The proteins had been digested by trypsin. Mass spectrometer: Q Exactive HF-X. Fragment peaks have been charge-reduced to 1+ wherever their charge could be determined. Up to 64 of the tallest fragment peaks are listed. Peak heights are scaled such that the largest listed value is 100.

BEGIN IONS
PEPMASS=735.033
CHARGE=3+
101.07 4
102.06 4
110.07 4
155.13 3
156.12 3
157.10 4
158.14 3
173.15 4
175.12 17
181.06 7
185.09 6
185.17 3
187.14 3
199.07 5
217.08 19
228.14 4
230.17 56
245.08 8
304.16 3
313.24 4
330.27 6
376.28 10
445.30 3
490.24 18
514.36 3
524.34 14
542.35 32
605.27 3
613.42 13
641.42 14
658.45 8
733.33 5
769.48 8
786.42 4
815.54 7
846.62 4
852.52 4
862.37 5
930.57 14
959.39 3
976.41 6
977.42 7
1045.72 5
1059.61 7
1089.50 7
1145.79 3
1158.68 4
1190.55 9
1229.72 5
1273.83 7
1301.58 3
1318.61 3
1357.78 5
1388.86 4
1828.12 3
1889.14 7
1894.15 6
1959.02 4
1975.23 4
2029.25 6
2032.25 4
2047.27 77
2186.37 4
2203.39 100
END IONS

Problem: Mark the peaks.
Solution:
175.12: y1 +R
304.16: y2 +E
490.24: y3 +W
605.27: y4 +D
733.33: y5 +Q
862.37: y6 +E
976.41: y7 +N
1089.50: y8 +L
1190.55: y9 +T
1318.61: y10 +Q
1959.02: y14
245.08: b2 +DE
786.42: b5 +PSK(tmt)
959.39: y7-NH3
1301.58: y10-NH3
217.08: a2
101.07: imm(Q)
102.06: imm(E)
230.17: whole tag
977.42: y7 13C

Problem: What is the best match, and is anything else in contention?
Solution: DEPSK(tmt)VQTLNEQDWER
Estimated confidence: 99%
Close rivals: none close